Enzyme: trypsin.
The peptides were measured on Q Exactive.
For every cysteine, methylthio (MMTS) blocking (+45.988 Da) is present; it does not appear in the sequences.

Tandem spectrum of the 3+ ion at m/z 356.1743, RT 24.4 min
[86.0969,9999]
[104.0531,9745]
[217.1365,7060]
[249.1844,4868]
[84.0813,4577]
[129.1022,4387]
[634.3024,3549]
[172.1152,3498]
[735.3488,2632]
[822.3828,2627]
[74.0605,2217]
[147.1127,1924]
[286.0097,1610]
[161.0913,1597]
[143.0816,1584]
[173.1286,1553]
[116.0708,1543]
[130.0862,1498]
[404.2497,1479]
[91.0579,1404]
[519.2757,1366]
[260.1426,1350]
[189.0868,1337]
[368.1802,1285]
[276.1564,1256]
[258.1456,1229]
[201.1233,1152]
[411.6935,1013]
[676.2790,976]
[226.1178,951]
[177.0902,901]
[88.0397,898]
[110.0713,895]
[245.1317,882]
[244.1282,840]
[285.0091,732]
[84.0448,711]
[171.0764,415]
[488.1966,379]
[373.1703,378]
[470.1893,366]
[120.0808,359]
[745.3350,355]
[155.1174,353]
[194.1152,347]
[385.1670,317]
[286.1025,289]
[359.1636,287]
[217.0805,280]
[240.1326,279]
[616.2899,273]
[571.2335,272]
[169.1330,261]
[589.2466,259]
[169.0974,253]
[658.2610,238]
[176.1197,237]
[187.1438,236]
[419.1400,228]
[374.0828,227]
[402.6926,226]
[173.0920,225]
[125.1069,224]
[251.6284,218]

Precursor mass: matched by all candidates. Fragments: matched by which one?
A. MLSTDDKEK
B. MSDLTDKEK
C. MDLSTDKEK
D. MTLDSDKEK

Option A.

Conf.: 99%
Marked peaks:
  147.1127 y1
  74.0605 y1(2+)
  276.1564 y2
  404.2497 y3
  519.2757 y4
  260.1426 y4(2+)
  634.3024 y5
  735.3488 y6
  368.1802 y6(2+)
  822.3828 y7
  411.6935 y7(2+)
  245.1317 b2
  129.1022 y1-H2O
  130.0862 y1-NH3
  258.1456 y2-H2O
  194.1152 y3-NH3(2+)
  251.6284 y4-NH3(2+)
  616.2899 y5-H2O
  402.6926 y7-H2O(2+)
  217.1365 a2
  161.0913 internal ST-CO
  171.0764 internal ST-H2O
  173.1286 internal LS-CO
  189.0868 internal ST
  201.1233 internal LS
  217.0805 internal TD
  244.1282 internal DK
  373.1703 internal DKE
  419.1400 internal STDD
  488.1966 internal DDKE
  84.0448 imm E-H2O
  84.0813 imm K-NH3
  86.0969 imm L/I
  88.0397 imm D
  104.0531 imm M